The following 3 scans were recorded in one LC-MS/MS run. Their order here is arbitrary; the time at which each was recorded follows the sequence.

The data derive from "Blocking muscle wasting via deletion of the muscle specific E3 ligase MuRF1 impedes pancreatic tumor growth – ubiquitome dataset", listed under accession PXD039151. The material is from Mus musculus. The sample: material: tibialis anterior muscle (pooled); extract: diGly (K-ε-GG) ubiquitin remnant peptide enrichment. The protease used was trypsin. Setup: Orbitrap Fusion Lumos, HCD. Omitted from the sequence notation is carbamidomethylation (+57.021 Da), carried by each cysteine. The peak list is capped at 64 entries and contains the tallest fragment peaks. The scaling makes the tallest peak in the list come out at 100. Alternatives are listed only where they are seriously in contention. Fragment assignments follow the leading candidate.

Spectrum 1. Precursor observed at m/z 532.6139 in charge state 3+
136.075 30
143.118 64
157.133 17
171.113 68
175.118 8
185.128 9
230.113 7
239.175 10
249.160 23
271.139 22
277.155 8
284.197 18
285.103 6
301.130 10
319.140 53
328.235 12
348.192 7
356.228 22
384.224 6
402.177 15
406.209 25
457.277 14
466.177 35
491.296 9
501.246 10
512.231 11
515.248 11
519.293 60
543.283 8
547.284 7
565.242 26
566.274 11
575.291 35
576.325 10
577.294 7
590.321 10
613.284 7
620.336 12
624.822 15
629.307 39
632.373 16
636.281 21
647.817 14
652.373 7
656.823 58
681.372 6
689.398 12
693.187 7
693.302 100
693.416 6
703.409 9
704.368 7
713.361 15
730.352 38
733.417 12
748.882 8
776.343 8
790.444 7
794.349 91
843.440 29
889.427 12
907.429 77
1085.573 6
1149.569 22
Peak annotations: y2 (319.140), y3 (466.177), y4 (565.242), y5 (636.281), y6 (693.302), y7 (794.349), y8 (907.429), y9 (1149.569), y9 2+ (575.291), y10 2+ (656.823), y11 2+ (713.361), y12 2+ (748.882), b2 (171.113), b3 (284.197), b5 (689.398), y2-H2O (301.130), y3-CH4SO (402.177), y4-CH4SO (501.246), y6-CH4SO (629.307), y7-CH4SO (730.352), y7-H2O (776.343), y8-CH4SO (843.440), y8-H2O (889.427), y9-CH4SO (1085.573), y10-CH4SO 2+ (624.822), y10-H2O 2+ (647.817), a2 (143.118), internal-AI-CO (157.133), internal-AI (185.128), internal-TGA (230.113), internal-IY-CO (249.160), internal-IY (277.155), internal-M[Oxidation]H (285.103), internal-K[GG]L-CO (328.235), internal-AIY (348.192), internal-K[GG]L (356.228), internal-YK[GG] (406.209), internal-K[GG]LT (457.277), internal-IYK[GG] (519.293), internal-YK[GG]LT (620.336), internal-IYK[GG]L (632.373), Y immonium (136.075)
Peptide candidates:
1) VAIYK[GG]LTGAVM[Oxidation]HY: 0.99
RT: 54.4 min

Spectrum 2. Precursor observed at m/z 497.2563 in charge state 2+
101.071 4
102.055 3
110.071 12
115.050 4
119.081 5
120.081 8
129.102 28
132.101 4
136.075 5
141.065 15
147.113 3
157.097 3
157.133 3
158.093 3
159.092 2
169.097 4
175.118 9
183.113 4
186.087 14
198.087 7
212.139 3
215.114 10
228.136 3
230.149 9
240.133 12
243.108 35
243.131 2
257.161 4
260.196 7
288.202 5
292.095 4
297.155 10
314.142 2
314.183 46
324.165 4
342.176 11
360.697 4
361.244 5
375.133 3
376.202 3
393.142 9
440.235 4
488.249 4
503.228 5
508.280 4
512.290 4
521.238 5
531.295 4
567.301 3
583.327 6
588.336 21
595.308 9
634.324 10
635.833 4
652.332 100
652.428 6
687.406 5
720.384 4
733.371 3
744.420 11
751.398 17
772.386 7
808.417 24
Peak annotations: y1 (132.101), y2 (260.196), y3 (361.244), y4 (508.280), y5 (595.308), y6 (652.332), y7 (751.398), y7 2+ (376.202), y8 (808.417), y9 2+ (440.235), b2 (115.050), b3 (186.087), b4 (243.108), b5 (342.176), y6-CH4SO (588.336), y6-H2O (634.324), y7-CH4SO (687.406), y8-CH4SO (744.420), b5-H2O (324.165), a3 (158.093), a4 (215.114), a5 (314.183), precursor-H2O 2+ (488.249), internal-GV-CO (129.102), internal-GV (157.097), internal-TK-H2O (212.139), internal-AGV (228.136), internal-TK (230.149), internal-GSM[Oxidation] (292.095), internal-GSM[Oxidation]T (393.142)
Peptide candidates:
1) GGAGVGSM[Oxidation]TKI: 0.99
RT: 43.1 min

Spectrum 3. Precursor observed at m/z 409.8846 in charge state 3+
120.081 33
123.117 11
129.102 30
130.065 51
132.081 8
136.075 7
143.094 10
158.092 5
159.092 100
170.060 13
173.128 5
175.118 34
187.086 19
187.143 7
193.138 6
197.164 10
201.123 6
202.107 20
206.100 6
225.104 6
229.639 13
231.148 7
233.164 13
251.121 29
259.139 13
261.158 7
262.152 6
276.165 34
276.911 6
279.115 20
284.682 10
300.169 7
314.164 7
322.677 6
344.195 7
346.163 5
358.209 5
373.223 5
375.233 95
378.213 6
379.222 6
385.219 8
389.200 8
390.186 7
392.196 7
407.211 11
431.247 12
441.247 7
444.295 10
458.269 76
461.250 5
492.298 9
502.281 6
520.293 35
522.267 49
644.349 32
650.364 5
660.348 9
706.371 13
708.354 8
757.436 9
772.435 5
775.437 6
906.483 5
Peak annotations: y1 (175.118), y2 (276.165), y3 (375.233), y4 (522.267), b3 (407.211), b4 (520.293), b5 (706.371), y1-NH3 (158.092), y2-NH3 (259.139), y3-NH3 (358.209), y4-CH4SO (458.269), y5-CH4SO (644.349), y5-NH3 2+ (346.163), y6-CH4SO (757.436), b3-H2O (389.200), b3-NH3 (390.186), b4-H2O (502.281), a4 (492.298), internal-VT-CO (173.128), internal-VT (201.123), internal-FL-CO (233.164), internal-MF-CO (251.121), internal-FL (261.158), internal-MF (279.115), internal-LW (300.169), internal-MFL (392.196), F immonium (120.081), W immonium (159.092)
Peptide candidates:
1) KMFLWM[Oxidation]VTR: 0.99
RT: 57.3 min